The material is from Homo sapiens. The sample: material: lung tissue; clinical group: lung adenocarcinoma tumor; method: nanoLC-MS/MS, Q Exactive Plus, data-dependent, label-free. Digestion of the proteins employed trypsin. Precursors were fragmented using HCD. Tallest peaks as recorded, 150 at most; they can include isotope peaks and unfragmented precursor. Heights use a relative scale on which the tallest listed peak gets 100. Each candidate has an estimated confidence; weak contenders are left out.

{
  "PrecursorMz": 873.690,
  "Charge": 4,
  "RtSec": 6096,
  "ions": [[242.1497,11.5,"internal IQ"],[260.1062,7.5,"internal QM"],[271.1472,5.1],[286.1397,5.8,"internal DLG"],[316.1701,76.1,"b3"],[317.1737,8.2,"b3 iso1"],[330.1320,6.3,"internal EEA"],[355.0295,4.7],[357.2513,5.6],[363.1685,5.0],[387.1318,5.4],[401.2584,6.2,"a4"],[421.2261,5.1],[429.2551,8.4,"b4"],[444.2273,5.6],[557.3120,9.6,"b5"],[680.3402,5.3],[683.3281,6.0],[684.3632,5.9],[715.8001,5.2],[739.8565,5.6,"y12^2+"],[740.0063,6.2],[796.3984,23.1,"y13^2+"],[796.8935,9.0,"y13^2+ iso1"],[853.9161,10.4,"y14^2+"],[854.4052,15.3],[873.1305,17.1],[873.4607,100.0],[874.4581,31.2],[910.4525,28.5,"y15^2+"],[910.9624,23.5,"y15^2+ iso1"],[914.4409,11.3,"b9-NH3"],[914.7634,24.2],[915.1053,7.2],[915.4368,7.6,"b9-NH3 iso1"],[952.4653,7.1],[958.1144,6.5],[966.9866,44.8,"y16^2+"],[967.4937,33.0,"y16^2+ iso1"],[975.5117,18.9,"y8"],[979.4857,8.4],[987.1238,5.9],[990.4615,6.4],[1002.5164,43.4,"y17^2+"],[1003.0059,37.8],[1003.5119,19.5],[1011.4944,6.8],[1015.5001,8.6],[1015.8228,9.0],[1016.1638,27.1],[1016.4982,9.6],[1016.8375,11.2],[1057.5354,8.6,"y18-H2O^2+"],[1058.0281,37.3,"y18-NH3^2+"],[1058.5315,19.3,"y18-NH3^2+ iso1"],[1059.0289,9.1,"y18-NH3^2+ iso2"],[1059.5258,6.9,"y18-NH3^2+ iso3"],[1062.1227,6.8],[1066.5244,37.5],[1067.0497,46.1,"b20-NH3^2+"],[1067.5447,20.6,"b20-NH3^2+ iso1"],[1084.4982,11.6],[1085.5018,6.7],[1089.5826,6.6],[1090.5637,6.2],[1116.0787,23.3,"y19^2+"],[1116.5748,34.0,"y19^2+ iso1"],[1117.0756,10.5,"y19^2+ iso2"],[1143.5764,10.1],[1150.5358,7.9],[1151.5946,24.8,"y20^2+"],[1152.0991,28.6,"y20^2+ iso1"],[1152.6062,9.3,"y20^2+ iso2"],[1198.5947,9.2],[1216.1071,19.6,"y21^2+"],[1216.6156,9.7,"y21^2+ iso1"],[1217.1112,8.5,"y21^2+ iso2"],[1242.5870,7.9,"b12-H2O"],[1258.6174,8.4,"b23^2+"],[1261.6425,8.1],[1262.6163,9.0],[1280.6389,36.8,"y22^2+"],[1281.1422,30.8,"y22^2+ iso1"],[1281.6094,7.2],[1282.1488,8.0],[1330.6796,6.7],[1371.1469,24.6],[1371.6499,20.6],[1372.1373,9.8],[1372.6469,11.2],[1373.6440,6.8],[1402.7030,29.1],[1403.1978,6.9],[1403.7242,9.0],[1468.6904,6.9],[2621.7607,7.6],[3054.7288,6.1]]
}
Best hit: MALIQMGSVEEAVQALIDLHNHDLGENHHLR isolated at M+1
Reliability: 90%
PTMs: none
Share of listed intensity explained: 53%
Cleavages seen: 14 of 30
Protein's organism: Homo sapiens
Neutral mass: 3490.731 Da (M+1 peak)
Residues whose order the peaks leave open: M1-L3, M6-V9, V13-Q14, H20-D23, L24-R31